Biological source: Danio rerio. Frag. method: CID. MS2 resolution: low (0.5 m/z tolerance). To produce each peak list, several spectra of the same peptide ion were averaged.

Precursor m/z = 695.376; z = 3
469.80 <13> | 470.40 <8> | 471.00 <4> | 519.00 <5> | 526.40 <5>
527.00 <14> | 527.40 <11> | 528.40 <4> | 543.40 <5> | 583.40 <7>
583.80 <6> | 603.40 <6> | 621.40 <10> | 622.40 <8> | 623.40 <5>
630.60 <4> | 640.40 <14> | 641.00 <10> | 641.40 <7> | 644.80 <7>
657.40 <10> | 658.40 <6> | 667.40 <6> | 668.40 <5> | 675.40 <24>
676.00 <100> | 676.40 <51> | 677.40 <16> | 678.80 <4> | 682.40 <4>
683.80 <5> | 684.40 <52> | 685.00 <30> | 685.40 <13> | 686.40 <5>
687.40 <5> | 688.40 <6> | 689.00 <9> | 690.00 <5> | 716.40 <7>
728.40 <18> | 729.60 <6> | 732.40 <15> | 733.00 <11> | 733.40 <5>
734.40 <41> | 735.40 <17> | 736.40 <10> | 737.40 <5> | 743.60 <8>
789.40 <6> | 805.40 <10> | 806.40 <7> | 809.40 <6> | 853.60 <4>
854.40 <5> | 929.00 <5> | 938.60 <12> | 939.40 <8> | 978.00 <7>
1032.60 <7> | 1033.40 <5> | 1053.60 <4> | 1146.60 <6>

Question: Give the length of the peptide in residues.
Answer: It contains 19 residues.

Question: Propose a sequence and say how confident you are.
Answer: SYQELIANINPIANPLASR
Chance of being right: 99%

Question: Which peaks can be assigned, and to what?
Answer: 543.40 = y5, 657.40 = y6 +N, 728.40 = y7 +A, 938.60 = y9 +PI, 469.80 = y9^2+, 527.00 = y10^2+ +N, 583.40 = y11^2+ +I, 676.00 = y13^2+ +AN, 732.40 = y14^2+ +I, 853.60 = y16^2+ +EL, 621.40 = b5, 734.40 = b6 +I, 805.40 = b7 +A, 1032.60 = b9 +NI, 1146.60 = b10 +N, 716.40 = b6-H2O, 640.40 = y12^2+ or y6-NH3, 729.60 = y7 isotope, 735.40 = b6 isotope, 806.40 = b7 isotope, 939.40 = y9 isotope, 1033.40 = b9 isotope

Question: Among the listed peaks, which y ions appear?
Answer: y5, y6, y7, y9, y10, y11, y13, y14 and y16.

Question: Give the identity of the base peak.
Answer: The signal at m/z 676.00 is annotated y13^2+: the last 13 residues (ANINPIANPLASR), charge 2+.